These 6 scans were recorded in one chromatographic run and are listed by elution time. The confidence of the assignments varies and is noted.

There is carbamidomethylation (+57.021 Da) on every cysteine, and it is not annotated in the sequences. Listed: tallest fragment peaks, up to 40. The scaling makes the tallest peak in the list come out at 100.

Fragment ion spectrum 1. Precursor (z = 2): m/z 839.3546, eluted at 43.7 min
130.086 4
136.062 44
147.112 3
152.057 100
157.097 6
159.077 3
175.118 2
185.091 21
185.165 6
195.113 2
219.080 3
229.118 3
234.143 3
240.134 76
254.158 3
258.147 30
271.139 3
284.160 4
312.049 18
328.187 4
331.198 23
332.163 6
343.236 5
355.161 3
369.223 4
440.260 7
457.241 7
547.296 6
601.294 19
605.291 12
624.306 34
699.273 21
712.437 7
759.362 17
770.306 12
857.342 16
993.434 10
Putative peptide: ASVLDTSM(+15.99)SAGSGS(+79.97)PSK (0.95)
Fragment ions:
147.11: y1
234.14: y2
331.20: y3
699.27: y7
770.31: y8
857.34: y9
159.08: b2
258.15: b3
130.09: y1-NH3
457.24: y5-H3PO4
601.29: y7-H3PO4
759.36: y9-H3PO4
993.43: y11-H3PO4
240.13: b3-H2O
157.10: int(PS-CO)
185.09: int(PS)
229.12: int(LD)
328.19: int(VLD)

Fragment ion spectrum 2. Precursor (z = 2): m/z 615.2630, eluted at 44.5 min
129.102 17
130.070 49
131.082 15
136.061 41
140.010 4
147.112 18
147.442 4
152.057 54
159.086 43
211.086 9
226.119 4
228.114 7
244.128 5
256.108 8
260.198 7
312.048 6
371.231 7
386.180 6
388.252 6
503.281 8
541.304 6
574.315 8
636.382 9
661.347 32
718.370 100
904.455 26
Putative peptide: S(+79.97)ASWGSADQLK (0.65); SAS(+79.97)WGSADQLK (0.35)
The peaks do not settle the modification site.
Fragment ions for the first candidate:
147.11: y1
260.20: y2
388.25: y3
503.28: y4
574.32: y5
661.35: y6
718.37: y7
904.46: y8
129.10: y1-H2O
371.23: y3-NH3
140.01: a1

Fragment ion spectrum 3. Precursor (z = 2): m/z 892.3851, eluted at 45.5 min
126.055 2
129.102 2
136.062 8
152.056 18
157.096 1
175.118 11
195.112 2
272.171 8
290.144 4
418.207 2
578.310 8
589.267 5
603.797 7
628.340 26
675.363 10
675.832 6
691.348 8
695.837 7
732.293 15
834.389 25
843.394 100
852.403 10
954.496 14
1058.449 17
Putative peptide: (-17.03)-QPSPSHDGSLS(+79.97)PLQDR (0.80); (-17.03)-QPSPSHDGS(+79.97)LSPLQDR (0.10)
The peaks do not settle the modification site.
Fragment ions for the first candidate:
175.12: y1
290.14: y2
418.21: y3
628.34: y5
732.29: b7
954.50: y9-H3PO4
603.80: y11-H3PO4^2
695.84: y13-H3PO4^2
1058.45: b11-H3PO4
843.39: precursor-H3PO4^2

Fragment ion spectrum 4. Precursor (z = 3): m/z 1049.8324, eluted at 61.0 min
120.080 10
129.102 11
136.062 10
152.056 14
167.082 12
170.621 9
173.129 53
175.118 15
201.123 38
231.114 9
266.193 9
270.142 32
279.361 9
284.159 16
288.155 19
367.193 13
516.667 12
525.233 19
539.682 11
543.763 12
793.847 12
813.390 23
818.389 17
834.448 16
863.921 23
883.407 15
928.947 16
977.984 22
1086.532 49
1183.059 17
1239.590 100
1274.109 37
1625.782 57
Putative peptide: TVSLTPS(+79.97)PTTQVETPDLVDHDNTSPLFR (0.45); TVSLT(+79.97)PSPTTQVETPDLVDHDNTSPLFR (0.35); TVSLTPSPT(+79.97)TQVETPDLVDHDNTSPLFR (0.05)
The peaks do not settle the modification site.
Fragment ions for the first candidate:
175.12: y1
834.45: y7
1086.53: y9
543.76: y9^2
1625.78: y14
813.39: y14^2
863.92: y15^2
977.98: y17^2
201.12: b2
288.16: b3
1183.06: y21-NH3^2
270.14: b3-H2O
173.13: a2
120.08: imm. F

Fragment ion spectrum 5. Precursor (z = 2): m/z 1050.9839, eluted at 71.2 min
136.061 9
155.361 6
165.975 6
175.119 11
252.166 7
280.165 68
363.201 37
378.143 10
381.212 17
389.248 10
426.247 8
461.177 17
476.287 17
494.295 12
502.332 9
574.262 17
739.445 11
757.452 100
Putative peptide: S(+79.97)PLTILQDDNS(+79.97)PGTLTLR (0.90)
Fragment ions:
175.12: y1
389.25: y3
502.33: y4
757.45: y7
378.14: b3
739.45: y7-H2O
280.17: b3-H3PO4
381.21: b4-H3PO4
461.18: b4-H2O
494.30: b5-H3PO4
574.26: b5-H2O

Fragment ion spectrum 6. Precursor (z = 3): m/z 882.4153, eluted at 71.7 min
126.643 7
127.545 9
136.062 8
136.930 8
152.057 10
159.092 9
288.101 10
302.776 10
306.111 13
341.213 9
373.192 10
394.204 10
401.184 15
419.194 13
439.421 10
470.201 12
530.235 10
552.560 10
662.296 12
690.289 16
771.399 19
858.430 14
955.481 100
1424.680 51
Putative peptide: SMSLIPTS(+79.97)PQVPGEWPSPEELGAR (0.75); SMSLIPT(+79.97)SPQVPGEWPSPEELGAR (0.15)
The peaks do not settle the modification site.
Fragment ions for the first candidate:
771.40: y7
858.43: y8
955.48: y9
1424.68: y13
306.11: b3
419.19: b4
288.10: b3-H2O
401.18: b4-H2O
470.20: int(PGEW)
690.29: int(PTS(+79.97)PQV)
159.09: imm. W

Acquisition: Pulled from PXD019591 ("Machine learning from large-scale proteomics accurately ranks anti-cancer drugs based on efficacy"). Organism of origin: Homo sapiens. Proteomic and phosphoproteomic profiling of a panel of AML, esophageal and hepatocellular carcinoma cell lines, each grown in three independent cultures, to train a machine learning model that ranks anti-cancer drugs by efficacy. Runs are basal profiles without drug treatment. Urea lysis, trypsin digestion, Oasis HLB desalting, TiO2 phosphopeptide enrichment; LC-MS/MS on Dionex UltiMate 3000 with Q Exactive Plus, 60 min gradient, data-dependent HCD acquisition. The protease used was trypsin. Run on Q Exactive Plus.